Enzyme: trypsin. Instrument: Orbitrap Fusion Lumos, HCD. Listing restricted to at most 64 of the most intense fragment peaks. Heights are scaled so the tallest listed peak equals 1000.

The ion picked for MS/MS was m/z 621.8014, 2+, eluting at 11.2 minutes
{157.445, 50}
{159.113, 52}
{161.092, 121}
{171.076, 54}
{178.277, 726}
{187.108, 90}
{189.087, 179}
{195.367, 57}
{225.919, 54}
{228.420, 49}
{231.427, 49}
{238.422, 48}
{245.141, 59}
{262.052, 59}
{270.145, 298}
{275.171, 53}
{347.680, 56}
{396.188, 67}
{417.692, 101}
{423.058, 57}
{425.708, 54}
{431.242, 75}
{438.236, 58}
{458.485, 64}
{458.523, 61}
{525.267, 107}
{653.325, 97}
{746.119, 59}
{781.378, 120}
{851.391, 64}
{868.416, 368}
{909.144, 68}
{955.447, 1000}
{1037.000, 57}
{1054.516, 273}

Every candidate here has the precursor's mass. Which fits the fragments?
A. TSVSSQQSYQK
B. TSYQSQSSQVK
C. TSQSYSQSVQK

It's A: TSVSSQQSYQK. The number of matched b and y ions is 9 for A, 2 for B and 3 for C.

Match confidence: confident, 99%
Explained peaks:
275.171 y2+
438.236 y3+
525.267 y4+
653.325 y5+
781.378 y6+
868.416 y7+
955.447 y8+
1054.516 y9+
189.087 b2+
851.391 y7-NH3+
425.708 y7-H2O++
171.076 b2-H2O+
270.145 b3-H2O+
161.092 a2+
159.113 int SV-CO
187.108 int SV